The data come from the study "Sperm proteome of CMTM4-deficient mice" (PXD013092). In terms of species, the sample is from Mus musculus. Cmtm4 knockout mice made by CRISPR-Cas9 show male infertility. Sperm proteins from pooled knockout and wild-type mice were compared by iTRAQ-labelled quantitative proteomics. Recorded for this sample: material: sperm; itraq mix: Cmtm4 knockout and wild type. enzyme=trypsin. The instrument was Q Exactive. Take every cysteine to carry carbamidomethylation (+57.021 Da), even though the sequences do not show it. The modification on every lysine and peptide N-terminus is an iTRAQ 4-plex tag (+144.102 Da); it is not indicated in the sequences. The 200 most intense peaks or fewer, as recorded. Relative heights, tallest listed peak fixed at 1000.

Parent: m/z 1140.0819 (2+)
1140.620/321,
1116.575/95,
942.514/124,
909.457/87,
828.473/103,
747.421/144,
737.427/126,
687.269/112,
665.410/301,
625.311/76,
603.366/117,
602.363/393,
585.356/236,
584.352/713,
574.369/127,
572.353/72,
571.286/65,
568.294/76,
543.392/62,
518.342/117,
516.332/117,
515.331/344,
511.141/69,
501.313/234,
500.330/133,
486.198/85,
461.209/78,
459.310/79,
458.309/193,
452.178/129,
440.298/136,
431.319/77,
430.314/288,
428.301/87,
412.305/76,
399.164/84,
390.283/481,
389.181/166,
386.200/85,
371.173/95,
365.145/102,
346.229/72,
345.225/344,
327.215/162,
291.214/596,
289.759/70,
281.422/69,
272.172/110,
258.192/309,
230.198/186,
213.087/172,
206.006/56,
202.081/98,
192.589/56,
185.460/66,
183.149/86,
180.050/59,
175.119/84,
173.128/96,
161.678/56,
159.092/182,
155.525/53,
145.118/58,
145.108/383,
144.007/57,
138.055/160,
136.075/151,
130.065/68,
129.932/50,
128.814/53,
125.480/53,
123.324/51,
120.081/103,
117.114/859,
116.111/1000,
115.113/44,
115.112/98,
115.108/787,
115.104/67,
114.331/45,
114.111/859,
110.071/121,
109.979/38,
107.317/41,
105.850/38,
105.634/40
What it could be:
1. LSLGSYPDWSSNYFQVK - 0.99
Mods: only the fixed ones
Intensity explained: 78%
Bond coverage: 12 of 16
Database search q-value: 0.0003
Measured neutral mass: 2278.149 Da
Residues the ladder does not order: Y6-W9
What each peak is: reporter (116.111), reporter (114.111), reporter (117.114), reporter (115.108), b5-H2O (584.352), y1 (291.214), y2 (390.283), b5 (602.363), tag ion (145.108), b2 (345.225), b4 (515.331), b1 (258.192), y4 (665.410), a3 (430.314), b5-H2O iso1 (585.356), y3-NH3 (501.313), b3 (458.309), a1 (230.198), W immonium (159.092), int PD (213.087), b2-H2O (327.215), Y immonium (136.075), b6-H2O (747.421), b3-H2O (440.298), y3-H2O (500.330), int SSNY (452.178), a5 (574.369), y6 (942.514), b4 iso1 (516.332), y3 (518.342), b5 iso1 (603.366), int PDWSSN (687.269), F immonium (120.081), y5 (828.473), int SNY (365.145), reporter (115.112), int SN (202.081), y8 (1116.575), int PDWS (486.198), int PDW (399.164), b3 iso1 (459.310), a3 iso1 (431.319), b2 iso1 (346.229), reporter (115.104), reporter (115.113)